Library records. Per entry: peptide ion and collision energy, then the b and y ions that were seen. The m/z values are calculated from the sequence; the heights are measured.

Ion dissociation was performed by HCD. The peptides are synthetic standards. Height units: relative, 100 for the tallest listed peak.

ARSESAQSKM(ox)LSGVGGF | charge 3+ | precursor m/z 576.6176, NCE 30
- picco 166.086: 100 y1
- picco 223.108: 35 y2
- picco 228.146: 3 b2
- picco 280.129: 21 y3
- picco 301.648: 1 b6^2+
- picco 315.178: 1 b3
- picco 365.678: 3 b7^2+
- picco 379.198: 2 y4
- picco 436.219: 2 y5
- picco 444.220: 7 b4
- picco 523.251: 2 y6
- picco 531.252: 5 b5
- picco 546.759: 4 b10^2+
- picco 602.289: 17 b6
- picco 603.301: 9 b11^2+
- picco 642.816: 1 y13^2+
- picco 646.817: 6 b12^2+
- picco 675.328: 22 b13^2+
- picco 724.862: 10 b14^2+
- picco 730.348: 25 b7
- picco 753.372: 7 b15^2+
- picco 781.883: 8 b16^2+
- picco 817.380: 10 b8
- picco 945.475: 5 b9
- picco 998.498: 2 y10
- picco 1092.510: 1 b10

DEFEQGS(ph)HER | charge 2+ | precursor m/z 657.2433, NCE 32
- picco 175.119: 19 y1
- picco 245.077: 100 b2
- picco 304.162: 12 y2
- picco 392.145: 29 b3
- picco 441.220: 13 y3
- picco 461.674: 2 y7^2+
- picco 521.188: 16 b4
- picco 535.209: 13 y8^2+
- picco 649.246: 2 b5
- picco 665.240: 9 y5
- picco 793.299: 7 y6
- picco 922.341: 11 y7
- picco 1069.410: 8 y8

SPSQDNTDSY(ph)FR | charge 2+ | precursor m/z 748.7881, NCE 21
- picco 175.119: 6 y1
- picco 185.092: 21 b2
- picco 272.124: 5 b3
- picco 322.187: 7 y2
- picco 400.183: 27 b4
- picco 515.210: 25 b5
- picco 565.217: 7 y3
- picco 613.230: 5 y9^2+
- picco 629.253: 7 b6
- picco 652.249: 32 y4
- picco 656.746: 100 y10^2+
- picco 705.272: 43 y11^2+
- picco 730.300: 18 b7
- picco 767.276: 26 y5
- picco 845.327: 25 b8
- picco 868.324: 25 y6
- picco 982.367: 42 y7
- picco 1097.394: 45 y8
- picco 1175.389: 6 b10
- picco 1225.452: 5 y9
- picco 1312.484: 24 y10
- picco 1322.457: 5 b11